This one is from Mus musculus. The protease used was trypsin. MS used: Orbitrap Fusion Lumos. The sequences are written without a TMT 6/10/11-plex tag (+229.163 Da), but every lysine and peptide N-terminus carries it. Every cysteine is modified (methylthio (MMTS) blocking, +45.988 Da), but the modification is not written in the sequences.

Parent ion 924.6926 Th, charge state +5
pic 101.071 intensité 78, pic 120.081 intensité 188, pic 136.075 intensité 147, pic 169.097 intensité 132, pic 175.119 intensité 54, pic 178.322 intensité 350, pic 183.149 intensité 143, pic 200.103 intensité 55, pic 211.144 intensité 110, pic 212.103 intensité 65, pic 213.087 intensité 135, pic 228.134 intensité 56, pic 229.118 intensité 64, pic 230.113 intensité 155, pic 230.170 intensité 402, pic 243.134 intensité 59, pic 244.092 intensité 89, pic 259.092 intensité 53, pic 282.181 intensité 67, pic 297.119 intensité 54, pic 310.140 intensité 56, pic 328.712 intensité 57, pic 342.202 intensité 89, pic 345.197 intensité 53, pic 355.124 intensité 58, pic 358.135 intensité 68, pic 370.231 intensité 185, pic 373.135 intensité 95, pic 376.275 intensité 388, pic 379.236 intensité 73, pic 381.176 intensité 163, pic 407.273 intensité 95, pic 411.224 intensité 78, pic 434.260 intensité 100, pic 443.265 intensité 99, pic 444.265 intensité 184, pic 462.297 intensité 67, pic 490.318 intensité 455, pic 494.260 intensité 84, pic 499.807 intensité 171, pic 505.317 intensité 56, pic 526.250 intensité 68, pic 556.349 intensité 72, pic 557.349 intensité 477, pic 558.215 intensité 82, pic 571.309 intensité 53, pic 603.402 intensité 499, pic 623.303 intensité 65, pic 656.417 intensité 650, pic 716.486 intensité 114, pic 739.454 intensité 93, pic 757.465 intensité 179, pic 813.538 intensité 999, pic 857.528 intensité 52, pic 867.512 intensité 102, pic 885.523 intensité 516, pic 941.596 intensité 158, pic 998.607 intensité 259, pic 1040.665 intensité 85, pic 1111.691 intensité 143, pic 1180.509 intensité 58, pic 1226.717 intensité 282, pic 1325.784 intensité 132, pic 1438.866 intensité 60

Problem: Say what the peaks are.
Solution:
  376.275 y1 +K
  490.318 y2 +N
  603.402 y3 +L
  716.486 y4 +I
  813.538 y5 +P
  407.273 y5²⁺
  941.596 y6 +Q
  1040.665 y7 +V
  345.197 b1 +D
  444.265 b2 +V
  557.349 b3 +L
  656.417 b4 +V
  757.465 b5 +T
  885.523 b6 +Q
  998.607 b7 +L
  1111.691 b8 +L
  1226.717 b9 +D
  1325.784 b10 +V
  1438.866 b11 +L
  739.454 b5-H2O
  867.512 b6-H2O
  857.528 a6
  169.097 int PA
  183.149 int LP-CO
  200.103 int AQ
  211.144 int LP
  212.103 int TQ-H2O
  213.087 int PD
  228.134 int LN
  229.118 int LD
  230.113 int TQ
  243.134 int IE
  244.092 int NE
  259.092 int EE
  282.181 int PAI
  310.140 int PDP
  342.202 int LLD
  355.124 int NEE-H2O
  358.135 int NNE
  373.135 int NEE
  381.176 int PDPA
  411.224 int PAIE
  494.260 int PDPAI
  526.250 int PAIED
  623.303 int PDPAIE
  101.071 imm(Q)
  136.075 imm(Y)
  230.170 intact tag

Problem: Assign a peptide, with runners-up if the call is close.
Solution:
* DVLVTQLLDVLNNEEAQLPDPAIEDQGQEYVQPILNK 99%

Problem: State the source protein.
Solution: Transport and Golgi organization 2 homolog (Tango2, P54797), residues 187 to 223.